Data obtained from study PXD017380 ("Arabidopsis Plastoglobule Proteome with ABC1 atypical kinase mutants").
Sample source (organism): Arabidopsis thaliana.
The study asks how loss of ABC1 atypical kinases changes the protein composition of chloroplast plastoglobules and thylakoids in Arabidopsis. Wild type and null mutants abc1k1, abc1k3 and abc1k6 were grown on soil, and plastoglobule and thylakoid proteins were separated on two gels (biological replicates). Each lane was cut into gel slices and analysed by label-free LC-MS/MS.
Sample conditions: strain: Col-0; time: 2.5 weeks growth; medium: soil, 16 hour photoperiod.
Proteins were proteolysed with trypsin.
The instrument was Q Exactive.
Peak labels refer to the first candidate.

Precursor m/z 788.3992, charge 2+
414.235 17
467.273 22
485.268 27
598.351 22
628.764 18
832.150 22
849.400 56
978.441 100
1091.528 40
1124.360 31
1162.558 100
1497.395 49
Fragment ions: {"y7": 849.400, "y8 +E": 978.441, "y9 +I": 1091.528, "y10 +A": 1162.558, "b4": 414.235, "b5 +A": 485.268, "b6 +I": 598.351}
Call: VADKAIESVEETER - probable
Modified residues: none
Elemental formula: C65H110N18O27
Explained intensity: 72%
Bond coverage: 4 of 13
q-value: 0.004
Residues the ladder does not order: V1-K4, S8-R14